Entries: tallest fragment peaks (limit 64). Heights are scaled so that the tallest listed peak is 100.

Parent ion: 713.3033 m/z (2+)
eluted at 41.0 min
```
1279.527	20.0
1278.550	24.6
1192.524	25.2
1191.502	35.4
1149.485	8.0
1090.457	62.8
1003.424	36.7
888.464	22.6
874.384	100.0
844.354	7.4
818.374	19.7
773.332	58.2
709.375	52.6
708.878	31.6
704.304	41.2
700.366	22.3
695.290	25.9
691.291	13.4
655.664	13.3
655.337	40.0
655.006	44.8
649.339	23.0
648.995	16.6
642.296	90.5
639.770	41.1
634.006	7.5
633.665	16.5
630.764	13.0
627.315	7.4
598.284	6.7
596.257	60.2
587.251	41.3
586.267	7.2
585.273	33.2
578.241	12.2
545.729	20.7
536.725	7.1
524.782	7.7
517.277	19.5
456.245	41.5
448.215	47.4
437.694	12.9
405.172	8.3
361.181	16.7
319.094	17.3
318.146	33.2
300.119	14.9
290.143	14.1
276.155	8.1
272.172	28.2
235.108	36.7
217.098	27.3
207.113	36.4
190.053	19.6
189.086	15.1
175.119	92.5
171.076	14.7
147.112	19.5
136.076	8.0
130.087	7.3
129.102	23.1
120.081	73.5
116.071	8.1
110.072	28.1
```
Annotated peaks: y1 175.12; y2 290.14; y3 361.18; y4 448.22; y5 585.27; y6 642.30; y7 773.33; y8 874.38; y8²⁺ 437.69; y9 1003.42; y10 1090.46; y10²⁺ 545.73; y11 1191.50; y11²⁺ 596.26; y12 1278.55; y12²⁺ 639.77; b2 235.11; y10-H2O²⁺ 536.73; y11-H2O²⁺ 587.25; y12-H2O²⁺ 630.76; b2-H2O 217.10; b3-H2O 318.15; b4-H2O 405.17; a2 207.11; p-H2O²⁺ 704.30; int. ST-H2O 171.08; int. ST 189.09; imm H 110.07; imm F 120.08
Assignment: FSTSETMGHSADR, probability 0.90
Elemental formula: C57H88N18O23S
Calculated mass: 1424.5990 Da
Mass error: -4.9 ppm
Matched intensity: 63%
Cleavages seen: 12 of 12
Protein: Trifunctional enzyme subunit beta, mitochondrial (HADHB, P55084)
Organism: Homo sapiens

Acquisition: Sample from Homo sapiens. The sample: method: Q Exactive, LC-MS/MS. Method used for fragmentation: HCD.